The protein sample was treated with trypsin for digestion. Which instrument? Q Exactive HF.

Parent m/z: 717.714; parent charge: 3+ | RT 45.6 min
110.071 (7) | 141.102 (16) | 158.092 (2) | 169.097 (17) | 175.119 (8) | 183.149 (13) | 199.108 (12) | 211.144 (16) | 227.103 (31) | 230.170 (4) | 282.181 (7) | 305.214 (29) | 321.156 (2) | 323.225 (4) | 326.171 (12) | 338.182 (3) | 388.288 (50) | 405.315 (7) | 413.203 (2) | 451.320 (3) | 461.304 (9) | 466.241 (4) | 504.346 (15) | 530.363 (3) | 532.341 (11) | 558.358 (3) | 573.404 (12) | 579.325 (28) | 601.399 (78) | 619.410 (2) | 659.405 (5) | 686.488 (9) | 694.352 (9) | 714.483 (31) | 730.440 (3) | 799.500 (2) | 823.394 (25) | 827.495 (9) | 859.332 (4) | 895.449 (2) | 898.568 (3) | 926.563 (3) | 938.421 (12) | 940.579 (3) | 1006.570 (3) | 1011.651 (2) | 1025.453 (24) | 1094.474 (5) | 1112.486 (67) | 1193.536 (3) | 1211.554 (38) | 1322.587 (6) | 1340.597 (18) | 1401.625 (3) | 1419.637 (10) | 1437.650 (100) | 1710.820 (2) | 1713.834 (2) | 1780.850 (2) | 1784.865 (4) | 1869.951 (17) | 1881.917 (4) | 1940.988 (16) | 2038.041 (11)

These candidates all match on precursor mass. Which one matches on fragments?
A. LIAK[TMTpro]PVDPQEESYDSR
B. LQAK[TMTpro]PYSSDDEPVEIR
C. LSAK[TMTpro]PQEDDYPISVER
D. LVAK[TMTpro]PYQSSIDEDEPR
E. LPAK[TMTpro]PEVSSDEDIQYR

Which one? E, LPAK[TMTpro]PEVSSDEDIQYR. How many b and y ions does each candidate match? 2 for A, 2 for B, 2 for C, 2 for D and 19 for E.

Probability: 99%
Peaks accounted for: 141.10 int(PA-CO), 158.09 y1-NH3, 169.10 int(PA), 175.12 y1, 183.15 a2, 199.11 int(PE-CO), 211.14 b2, 227.10 int(PE), 282.18 b3, 305.21 intact tag, 321.16 y2-NH3, 326.17 int(PEV), 338.18 y2, 413.20 int(PEVS), 466.24 y3, 504.35 int(AK[TMTpro]), 530.36 int(K[TMTpro]P), 579.33 y4, 601.40 int(PAK[TMTpro]), 659.41 int(K[TMTpro]PE), 686.49 a4, 694.35 y5, 714.48 b4, 730.44 int(AK[TMTpro]PE), 823.39 y6, 827.50 int(PAK[TMTpro]PE), 926.56 int(PAK[TMTpro]PEV), 938.42 y7, 940.58 b6, 1025.45 y8, 1094.47 y9-H2O, 1112.49 y9, 1193.54 y10-H2O, 1211.55 y10, 1322.59 y11-H2O, 1340.60 y11, 1419.64 y12-H2O, 1437.65 y12, 1869.95 y13, 1940.99 y14, 2038.04 y15